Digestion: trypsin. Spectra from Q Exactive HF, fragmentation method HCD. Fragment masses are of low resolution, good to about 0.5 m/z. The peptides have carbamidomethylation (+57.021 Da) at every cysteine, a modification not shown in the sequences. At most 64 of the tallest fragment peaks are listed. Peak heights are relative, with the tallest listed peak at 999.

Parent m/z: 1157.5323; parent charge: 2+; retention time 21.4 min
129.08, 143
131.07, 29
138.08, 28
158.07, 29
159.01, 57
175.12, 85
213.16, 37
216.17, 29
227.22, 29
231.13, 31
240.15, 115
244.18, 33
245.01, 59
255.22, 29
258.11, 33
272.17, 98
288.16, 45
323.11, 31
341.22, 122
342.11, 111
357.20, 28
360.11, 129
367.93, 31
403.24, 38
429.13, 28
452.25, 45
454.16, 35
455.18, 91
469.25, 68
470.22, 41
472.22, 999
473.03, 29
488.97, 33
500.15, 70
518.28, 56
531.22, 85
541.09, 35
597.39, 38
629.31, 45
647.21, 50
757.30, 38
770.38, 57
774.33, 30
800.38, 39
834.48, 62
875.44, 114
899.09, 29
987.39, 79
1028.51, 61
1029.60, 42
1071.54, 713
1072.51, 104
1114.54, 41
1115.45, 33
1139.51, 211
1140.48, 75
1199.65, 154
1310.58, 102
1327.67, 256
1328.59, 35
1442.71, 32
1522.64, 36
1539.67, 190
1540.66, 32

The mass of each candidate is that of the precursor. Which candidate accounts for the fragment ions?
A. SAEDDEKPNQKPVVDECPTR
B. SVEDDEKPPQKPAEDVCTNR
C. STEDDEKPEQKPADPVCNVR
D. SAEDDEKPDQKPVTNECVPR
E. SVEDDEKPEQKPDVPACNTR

D (SAEDDEKPDQKPVTNECVPR). b and y ions matched in the spectrum: 14 for A, 1 for B, 3 for C, 20 for D and 2 for E.

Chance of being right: 0.99
Peak labels:
  1071.54 y9+
  1327.67 y11+
  1539.67 y13+
  1199.65 y10+
  875.44 y7+
  1072.51 y9+ isotope
  1310.58 y11-NH3+
  272.17 y2+
  175.12 y1+
  531.22 y4+
  987.39 b9+
  500.15 b5-H2O+
  834.48 y14++
  159.01 b2+
  770.38 y13++
  518.28 b5+
  647.21 b6+
  629.31 b6-H2O+
  288.16 b3+
  403.24 b4+
  1328.59 y11+ isotope
  1115.45 b10+
  1442.71 y12+
  774.33 y6+
  255.22 y2-NH3+
  131.07 a2+
  899.09 y15++
  158.07 y1-NH3+